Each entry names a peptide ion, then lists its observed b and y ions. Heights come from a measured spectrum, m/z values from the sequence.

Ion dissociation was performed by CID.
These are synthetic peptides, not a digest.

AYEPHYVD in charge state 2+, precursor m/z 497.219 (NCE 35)
#1 233.113 ... 0.010 = y2
#2 235.108 ... 0.490 = b2
#3 364.150 ... 0.170 = b3
#4 380.169 ... 0.040 = y6^2+
#5 381.166 ... 0.020 = b6^2+
#6 396.177 ... 0.030 = y3
#7 430.701 ... 0.280 = b7^2+
#8 461.203 ... 0.100 = b4
#9 533.235 ... 0.090 = y4
#10 598.262 ... 0.030 = b5
#11 630.288 ... 0.780 = y5
#12 759.331 ... 1.000 = y6
#13 761.325 ... 0.050 = b6
#14 860.394 ... 0.230 = b7
#15 922.394 ... 0.020 = y7

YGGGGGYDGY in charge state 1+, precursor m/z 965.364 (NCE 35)
#1 335.135 ... 0.020 = b4
#2 354.130 ... 0.030 = y3
#3 392.156 ... 0.080 = b5
#4 449.178 ... 0.060 = b6
#5 517.193 ... 0.080 = y4
#6 574.214 ... 0.090 = y5
#7 612.241 ... 0.140 = b7
#8 631.236 ... 0.110 = y6
#9 688.257 ... 0.220 = y7
#10 727.268 ... 0.910 = b8
#11 745.279 ... 1.000 = y8
#12 784.290 ... 0.420 = b9
#13 802.300 ... 0.080 = y9

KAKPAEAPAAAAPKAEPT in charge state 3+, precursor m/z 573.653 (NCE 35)
#1 217.118 ... 0.100 = y2
#2 313.187 ... 0.010 = b6^2+
#3 321.676 ... 0.020 = y6^2+
#4 397.232 ... 0.020 = b8^2+
#5 432.751 ... 0.080 = b9^2+
#6 468.269 ... 0.160 = b10^2+
#7 503.788 ... 0.270 = b11^2+
#8 512.277 ... 0.080 = y11^2+
#9 539.306 ... 0.440 = b12^2+
#10 547.796 ... 0.010 = y12^2+
#11 625.367 ... 0.020 = b6
#12 642.346 ... 0.330 = y6
#13 687.399 ... 0.040 = b15^2+
#14 696.404 ... 0.080 = b7
#15 713.383 ... 0.100 = y7
#16 751.920 ... 1.000 = b16^2+
#17 784.420 ... 0.100 = y8
#18 795.928 ... 0.020 = y17^2+
#19 800.446 ... 0.010 = b17^2+
#20 855.457 ... 0.040 = y9
#21 864.494 ... 0.010 = b9

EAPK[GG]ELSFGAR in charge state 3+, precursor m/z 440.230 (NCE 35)
#1 175.119 ... 0.020 = y1
#2 201.087 ... 0.060 = b2
#3 225.627 ... 0.210 = y4^2+
#4 246.156 ... 0.070 = y2
#5 269.143 ... 0.350 = y5^2+
#6 303.178 ... 0.970 = y3
#7 325.685 ... 0.300 = y6^2+
#8 335.164 ... 0.050 = b5^2+
#9 390.206 ... 0.040 = y7^2+
#10 391.706 ... 0.090 = b6^2+
#11 450.246 ... 0.810 = y4
#12 508.756 ... 0.080 = b8^2+
#13 511.275 ... 0.030 = y8^2+
#14 537.278 ... 1.000 = y5
#15 559.801 ... 0.340 = y9^2+
#16 650.362 ... 0.060 = y6
#17 669.320 ... 0.050 = b5
#18 782.404 ... 0.020 = b6
#19 869.436 ... 0.010 = b7

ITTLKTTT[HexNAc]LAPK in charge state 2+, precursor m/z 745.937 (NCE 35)
#1 215.139 ... 0.010 = b2
#2 244.166 ... 0.450 = y2
#3 315.203 ... 0.210 = y3
#4 316.187 ... 0.090 = b3
#5 428.287 ... 0.070 = y4
#6 429.271 ... 0.180 = b4
#7 531.806 ... 0.060 = y8^2+
#8 557.366 ... 0.190 = b5
#9 588.348 ... 0.380 = y9^2+
#10 638.872 ... 0.390 = y10^2+
#11 658.413 ... 0.160 = b6
#12 672.885 ... 0.020 = b11^2+
#13 689.395 ... 0.210 = y11^2+
#14 732.414 ... 0.180 = y5
#15 759.461 ... 0.060 = b7
#16 833.461 ... 0.170 = y6
#17 934.509 ... 1.000 = y7
#18 1062.604 ... 0.560 = y8
#19 1063.588 ... 0.200 = b8
#20 1175.688 ... 0.100 = y9
#21 1176.672 ... 0.100 = b9
#22 1247.709 ... 0.140 = b10
#23 1276.736 ... 0.080 = y10

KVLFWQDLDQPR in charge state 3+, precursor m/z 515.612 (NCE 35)
#1 171.131 ... 0.020 = b3^2+
#2 175.119 ... 0.090 = y1
#3 200.619 ... 0.030 = y3^2+
#4 228.171 ... 0.050 = b2
#5 244.665 ... 0.030 = b4^2+
#6 258.132 ... 0.070 = y4^2+
#7 272.172 ... 0.270 = y2
#8 314.674 ... 0.070 = y5^2+
#9 337.705 ... 0.110 = b5^2+
#10 341.255 ... 0.240 = b3
#11 372.188 ... 0.060 = y6^2+
#12 400.230 ... 0.920 = y3
#13 401.734 ... 0.390 = b6^2+
#14 436.217 ... 0.220 = y7^2+
#15 459.248 ... 1.000 = b7^2+
#16 488.323 ... 0.360 = b4
#17 529.257 ... 0.190 = y8^2+
#18 573.303 ... 0.260 = b9^2+
#19 602.791 ... 0.290 = y9^2+
#20 628.341 ... 0.220 = y5
#21 637.332 ... 0.190 = b10^2+
#22 659.333 ... 0.140 = y10^2+
#23 674.402 ... 0.310 = b5
#24 685.859 ... 0.020 = b11^2+
#25 708.867 ... 0.240 = y11^2+
#26 743.368 ... 0.380 = y6
#27 802.461 ... 0.140 = b6
#28 871.427 ... 0.020 = y7
#29 917.488 ... 0.150 = b7
#30 1030.572 ... 0.030 = b8

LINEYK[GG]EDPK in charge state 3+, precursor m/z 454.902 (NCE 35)
#1 147.113 ... 0.030 = y1
#2 227.175 ... 0.140 = b2
#3 244.166 ... 0.730 = y2
#4 341.218 ... 0.020 = b3
#5 359.193 ... 0.020 = y3
#6 365.690 ... 0.010 = y5^2+
#7 438.235 ... 0.020 = b6^2+
#8 447.222 ... 0.030 = y6^2+
#9 470.261 ... 0.050 = b4
#10 488.235 ... 0.060 = y4
#11 502.756 ... 0.050 = b7^2+
#12 511.743 ... 0.020 = y7^2+
#13 560.269 ... 1.000 = b8^2+
#14 568.765 ... 0.390 = y8^2+
#15 625.307 ... 0.120 = y9^2+
#16 633.324 ... 0.050 = b5
#17 730.373 ... 0.010 = y5
#18 875.462 ... 0.050 = b6
#19 893.436 ... 0.200 = y6